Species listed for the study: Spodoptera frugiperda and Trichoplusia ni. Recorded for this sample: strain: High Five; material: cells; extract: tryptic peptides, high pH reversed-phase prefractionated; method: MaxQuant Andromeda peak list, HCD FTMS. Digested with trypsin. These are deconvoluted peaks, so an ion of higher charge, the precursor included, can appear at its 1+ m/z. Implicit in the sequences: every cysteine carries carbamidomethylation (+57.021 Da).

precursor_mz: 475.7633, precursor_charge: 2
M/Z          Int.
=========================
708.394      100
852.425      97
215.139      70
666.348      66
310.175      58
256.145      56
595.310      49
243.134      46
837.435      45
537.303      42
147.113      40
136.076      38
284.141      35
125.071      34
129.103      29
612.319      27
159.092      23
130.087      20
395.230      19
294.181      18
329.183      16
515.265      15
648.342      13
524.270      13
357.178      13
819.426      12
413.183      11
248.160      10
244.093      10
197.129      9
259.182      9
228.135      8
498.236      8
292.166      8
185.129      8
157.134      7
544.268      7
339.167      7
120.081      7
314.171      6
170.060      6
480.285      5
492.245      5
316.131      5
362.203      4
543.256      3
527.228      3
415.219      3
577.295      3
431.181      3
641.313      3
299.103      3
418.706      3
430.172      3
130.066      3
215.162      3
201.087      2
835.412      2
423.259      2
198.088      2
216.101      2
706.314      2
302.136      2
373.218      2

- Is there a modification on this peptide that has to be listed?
  No, there is none to report.

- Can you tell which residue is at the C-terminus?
  Lysine, i.e. K.

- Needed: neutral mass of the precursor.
  By the relation M = (m/z − 1.00728) × 2, M is 949.512 Da.

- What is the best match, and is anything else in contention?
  {"LEIAETFK": "secure"}

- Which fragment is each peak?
  147.113 = y1 +K; 294.181 = y2 +F; 395.230 = y3 +T; 524.270 = y4 +E; 595.310 = y5 +A; 708.394 = y6 +I; 837.435 = y7 +E; 243.134 = b2 +LE; 129.103 = y1-H2O; 130.087 = y1-NH3; 577.295 = y5-H2O; 819.426 = y7-H2O; 215.139 = a2; 302.136 = int(AET); 314.171 = int(EIA); 415.219 = int(IAET); 120.081 = immonium F

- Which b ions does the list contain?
  b2.

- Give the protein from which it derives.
  Annexin (LOC118278138, A0A9R0DZT6, Spodoptera frugiperda), residues 57 to 64 (not unique: other genes encoding it, 1).

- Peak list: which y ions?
  y1, y2, y3, y4, y5, y6 and y7.

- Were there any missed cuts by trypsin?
  Missed sites: 0.